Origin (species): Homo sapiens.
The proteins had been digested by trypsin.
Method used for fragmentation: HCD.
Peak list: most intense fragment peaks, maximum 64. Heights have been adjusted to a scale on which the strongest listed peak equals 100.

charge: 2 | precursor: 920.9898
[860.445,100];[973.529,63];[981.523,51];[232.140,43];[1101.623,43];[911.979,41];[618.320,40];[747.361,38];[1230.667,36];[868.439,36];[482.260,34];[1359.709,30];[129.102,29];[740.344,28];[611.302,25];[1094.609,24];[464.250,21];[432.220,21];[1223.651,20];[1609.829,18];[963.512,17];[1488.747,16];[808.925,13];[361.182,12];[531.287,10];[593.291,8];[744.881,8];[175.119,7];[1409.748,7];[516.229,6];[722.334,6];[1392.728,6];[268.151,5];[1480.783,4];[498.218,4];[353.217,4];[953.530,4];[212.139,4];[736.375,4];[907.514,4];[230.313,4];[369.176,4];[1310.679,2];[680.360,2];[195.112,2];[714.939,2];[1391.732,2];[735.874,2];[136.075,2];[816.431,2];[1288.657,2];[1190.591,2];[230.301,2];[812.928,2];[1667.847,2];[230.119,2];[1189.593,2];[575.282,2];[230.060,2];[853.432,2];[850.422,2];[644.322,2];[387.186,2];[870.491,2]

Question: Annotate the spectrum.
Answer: y1 175.119 | y2 232.140 | b3 353.217 | y3 361.182 | internal-KEE-H2O 369.176 | internal-KEE 387.186 | y4 432.220 | b4-H2O 464.250 | b4 482.260 | internal-KEEE 516.229 | y5 531.287 | b5-H2O 593.291 | b5 611.302 | y6 618.320 | y12 2+ 680.360 | b6-H2O 722.334 | y13-H2O 2+ 735.874 | b6 740.344 | y13 2+ 744.881 | y7 747.361 | y14 2+ 808.925 | b7-H2O 850.422 | y8 860.445 | b7 868.439 | p-H2O 2+ 911.979 | a8 953.530 | b8-H2O 963.512 | y9 973.529 | b8 981.523 | b9 1094.609 | y10 1101.623 | b10 1223.651 | y11 1230.667 | b11 1310.679 | y12 1359.709 | b12-H2O 1391.732 | b12-NH3 1392.728 | b12 1409.748 | b13 1480.783 | y13 1488.747 | b14 1609.829

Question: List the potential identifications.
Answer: (pyro)-QLKEEEKILESVAEGR
Estimated probability: 99%

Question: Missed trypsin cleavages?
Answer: 2 skipped, after K3 and K7.

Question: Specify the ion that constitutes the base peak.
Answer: m/z 860.445 is y8: the last 8 residues (LESVAEGR), charge 1+.

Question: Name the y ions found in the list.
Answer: y1, y2, y3, y4, y5, y6, y7, y8, y9, y10, y11, y12, y13 and y14.

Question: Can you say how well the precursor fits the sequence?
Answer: Taking 920.9862 as the calculated m/z, the error equals +3.9 ppm.